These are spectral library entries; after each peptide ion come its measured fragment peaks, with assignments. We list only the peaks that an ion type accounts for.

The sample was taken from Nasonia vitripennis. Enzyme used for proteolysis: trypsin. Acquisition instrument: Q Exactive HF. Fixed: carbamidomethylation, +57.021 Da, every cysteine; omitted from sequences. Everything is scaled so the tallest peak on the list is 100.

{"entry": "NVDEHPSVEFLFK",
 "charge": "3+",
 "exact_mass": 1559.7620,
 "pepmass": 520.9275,
 "productMz": [110.071, 120.081, 129.102, 130.086, 147.112, 186.123, 294.180, 364.126, 382.134, 483.767, 554.326, 674.331, 683.370, 966.531],
 "height": [63.57, 100.00, 46.61, 20.08, 45.53, 78.91, 26.76, 14.20, 24.66, 14.84, 14.32, 25.27, 15.27, 52.88],
 "label": ["imm. H", "imm. F", "y1-H2O", "y1-NH3", "y1", "a2", "y2", "int(DEH-H2O)", "int(DEH)", "y8 2+", "y4", "y11 2+", "y5", "y8"]}
Reliability: 0.99

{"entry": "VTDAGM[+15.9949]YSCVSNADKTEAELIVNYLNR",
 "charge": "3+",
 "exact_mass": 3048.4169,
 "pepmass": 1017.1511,
 "productMz": [298.139, 316.150, 565.310, 591.240, 679.351, 778.421, 891.508, 975.504, 1004.591, 1105.048, 1133.632, 1148.570, 1204.670, 1221.590, 1230.100, 1300.126, 1332.125, 1367.654, 1434.757],
 "height": [23.23, 30.08, 15.97, 13.40, 55.57, 100.00, 76.51, 28.96, 46.63, 21.57, 34.99, 50.63, 44.65, 14.05, 42.90, 22.57, 34.69, 18.41, 26.66],
 "label": ["b3-H2O", "b3", "y4", "b6", "y5", "y6", "y7", "y17 2+", "y8", "y19 2+", "y9", "y20 2+", "y10", "y21-NH3 2+", "y21 2+", "y23-CH4SO 2+", "y23 2+", "y24 2+", "y12"]}
Reliability: 0.99